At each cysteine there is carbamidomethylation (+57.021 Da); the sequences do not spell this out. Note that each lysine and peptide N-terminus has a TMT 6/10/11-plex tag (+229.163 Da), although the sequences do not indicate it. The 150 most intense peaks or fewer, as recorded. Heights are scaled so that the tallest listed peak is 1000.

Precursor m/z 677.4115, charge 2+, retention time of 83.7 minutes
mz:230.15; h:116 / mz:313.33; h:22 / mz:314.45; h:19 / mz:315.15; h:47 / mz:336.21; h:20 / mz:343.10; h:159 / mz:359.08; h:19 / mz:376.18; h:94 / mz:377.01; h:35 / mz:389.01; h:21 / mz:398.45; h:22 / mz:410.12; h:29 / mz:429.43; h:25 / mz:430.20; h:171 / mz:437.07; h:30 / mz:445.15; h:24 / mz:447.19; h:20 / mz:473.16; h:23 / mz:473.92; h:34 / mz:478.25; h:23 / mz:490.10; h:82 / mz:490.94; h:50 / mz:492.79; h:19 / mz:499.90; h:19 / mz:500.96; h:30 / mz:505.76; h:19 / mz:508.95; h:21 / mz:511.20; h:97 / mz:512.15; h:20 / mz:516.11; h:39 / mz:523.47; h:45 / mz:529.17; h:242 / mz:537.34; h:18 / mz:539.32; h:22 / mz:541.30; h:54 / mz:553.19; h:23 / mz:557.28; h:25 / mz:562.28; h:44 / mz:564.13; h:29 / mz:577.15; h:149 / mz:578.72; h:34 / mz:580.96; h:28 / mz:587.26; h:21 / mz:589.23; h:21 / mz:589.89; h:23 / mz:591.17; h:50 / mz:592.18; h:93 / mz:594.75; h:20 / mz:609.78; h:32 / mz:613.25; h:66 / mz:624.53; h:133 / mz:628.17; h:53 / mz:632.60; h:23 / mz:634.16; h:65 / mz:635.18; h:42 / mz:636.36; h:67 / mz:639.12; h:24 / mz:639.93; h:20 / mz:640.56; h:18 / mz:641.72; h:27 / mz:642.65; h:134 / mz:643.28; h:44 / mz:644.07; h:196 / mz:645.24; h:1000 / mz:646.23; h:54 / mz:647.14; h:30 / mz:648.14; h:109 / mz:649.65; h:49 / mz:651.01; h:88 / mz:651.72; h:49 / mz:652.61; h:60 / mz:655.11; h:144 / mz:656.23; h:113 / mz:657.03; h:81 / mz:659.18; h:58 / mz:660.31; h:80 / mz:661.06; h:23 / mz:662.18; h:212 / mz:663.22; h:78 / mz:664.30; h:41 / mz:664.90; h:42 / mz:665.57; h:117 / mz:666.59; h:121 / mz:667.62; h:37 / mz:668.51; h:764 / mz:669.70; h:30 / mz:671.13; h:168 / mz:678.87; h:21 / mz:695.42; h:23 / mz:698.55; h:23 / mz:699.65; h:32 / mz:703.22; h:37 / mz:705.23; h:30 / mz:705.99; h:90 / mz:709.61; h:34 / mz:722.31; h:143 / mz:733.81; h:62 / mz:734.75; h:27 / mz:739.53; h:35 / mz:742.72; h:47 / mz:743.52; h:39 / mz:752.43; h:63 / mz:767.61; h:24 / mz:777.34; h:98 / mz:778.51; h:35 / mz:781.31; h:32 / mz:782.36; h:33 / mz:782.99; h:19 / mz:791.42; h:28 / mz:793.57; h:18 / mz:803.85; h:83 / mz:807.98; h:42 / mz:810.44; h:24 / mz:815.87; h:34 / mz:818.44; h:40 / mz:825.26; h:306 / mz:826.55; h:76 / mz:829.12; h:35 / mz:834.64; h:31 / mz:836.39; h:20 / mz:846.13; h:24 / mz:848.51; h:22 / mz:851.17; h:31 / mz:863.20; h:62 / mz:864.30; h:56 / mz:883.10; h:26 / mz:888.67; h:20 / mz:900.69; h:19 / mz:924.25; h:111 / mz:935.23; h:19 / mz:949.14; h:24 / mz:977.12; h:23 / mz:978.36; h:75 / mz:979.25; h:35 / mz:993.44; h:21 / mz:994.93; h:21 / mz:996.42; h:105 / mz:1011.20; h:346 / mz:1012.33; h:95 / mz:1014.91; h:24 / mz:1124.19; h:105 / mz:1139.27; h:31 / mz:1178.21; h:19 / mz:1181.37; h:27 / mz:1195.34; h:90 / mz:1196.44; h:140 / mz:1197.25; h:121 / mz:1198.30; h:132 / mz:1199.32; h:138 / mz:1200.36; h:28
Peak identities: [(376.18, "y1 +K"), (490.10, "y2 +N"), (577.15, "y3 +S"), (825.26, "y5 +FT"), (924.25, "y6 +V"), (1011.20, "y7 +S"), (343.10, "b1 +L"), (430.20, "b2 +S"), (529.17, "b3 +V"), (777.34, "b5 +FT"), (978.36, "b7 +SN"), (473.16, "y2-17"), (511.20, "b3-18"), (315.15, "a1"), (668.51, "precursor-18^2+"), (512.15, "b3-18 iso1"), (778.51, "b5 iso1"), (979.25, "b7 iso1"), (1012.33, "y7 iso1")]
Rank 1: LSVFTSNK (prob. 0.95)
Precursor mass error: +1.1 ppm
Backbone bonds with an ion: 6 of 7
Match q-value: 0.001
Protein: Vacuolar protein sorting 13D (Vps13d, B1ART2)
Taxon: Mus musculus

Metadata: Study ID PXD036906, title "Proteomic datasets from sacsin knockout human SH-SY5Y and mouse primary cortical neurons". The origin of the sample is Mus musculus. Digestion was done with trypsin. Precursor fragmentation: CID. Expect fragment mass errors of up to 0.5 m/z.